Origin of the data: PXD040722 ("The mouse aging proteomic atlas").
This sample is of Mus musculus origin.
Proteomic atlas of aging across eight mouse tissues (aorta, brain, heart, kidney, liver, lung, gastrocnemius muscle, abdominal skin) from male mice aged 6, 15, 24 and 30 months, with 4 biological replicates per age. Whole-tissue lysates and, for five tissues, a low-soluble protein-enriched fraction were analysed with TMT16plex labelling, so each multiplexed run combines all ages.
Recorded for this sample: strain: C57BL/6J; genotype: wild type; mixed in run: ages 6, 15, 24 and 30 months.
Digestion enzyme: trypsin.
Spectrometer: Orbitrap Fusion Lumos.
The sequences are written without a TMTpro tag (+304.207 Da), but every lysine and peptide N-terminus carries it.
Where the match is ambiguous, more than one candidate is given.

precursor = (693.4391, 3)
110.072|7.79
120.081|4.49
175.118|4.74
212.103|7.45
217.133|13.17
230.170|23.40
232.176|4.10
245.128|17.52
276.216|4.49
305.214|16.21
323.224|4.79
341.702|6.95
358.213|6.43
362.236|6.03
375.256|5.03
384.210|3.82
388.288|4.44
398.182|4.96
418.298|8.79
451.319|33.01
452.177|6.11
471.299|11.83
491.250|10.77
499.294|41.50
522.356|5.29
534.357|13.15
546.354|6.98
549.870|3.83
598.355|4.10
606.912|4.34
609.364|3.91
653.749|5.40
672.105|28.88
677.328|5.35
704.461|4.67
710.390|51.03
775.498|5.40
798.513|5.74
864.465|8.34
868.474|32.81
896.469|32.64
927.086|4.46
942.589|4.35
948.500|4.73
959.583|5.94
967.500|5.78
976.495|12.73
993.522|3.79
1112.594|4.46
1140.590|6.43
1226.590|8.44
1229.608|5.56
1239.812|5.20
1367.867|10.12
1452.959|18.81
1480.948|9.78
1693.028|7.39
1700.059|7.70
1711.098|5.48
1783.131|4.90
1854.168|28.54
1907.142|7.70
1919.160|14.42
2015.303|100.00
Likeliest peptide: LQLRPTLIAGIM[+15.9949]K
Chance of being right: 90%
Close rivals: -
Chemical formula: C82[13C]14H170N20[15N]4O23S | Theoretical neutral mass: 2077.2942 Da | Intensity explained: 22% | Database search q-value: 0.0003 | Source protein: Glutathione S-transferase kappa 1 (Gstk1, Q9DCM2) | Organism: Mus musculus | Precursor neutral mass: 2077.295 Da | Order taken from the database: L3-I8, A9-G10
Assignments: 305.214 = whole tag, 418.298 = b_1+, 451.319 = y_1+, 534.357 = y_2-CH4SO+, 546.354 = b_2+, 598.355 = y_2+, 672.105 = precursor-CH4SO+++, 704.461 = y_4-CH4SO+, 775.498 = y_5-CH4SO+, 798.513 = b_4-NH3+, 1239.812 = b_8+, 1367.867 = b_10+, 1452.959 = a_11+, 1480.948 = b_11+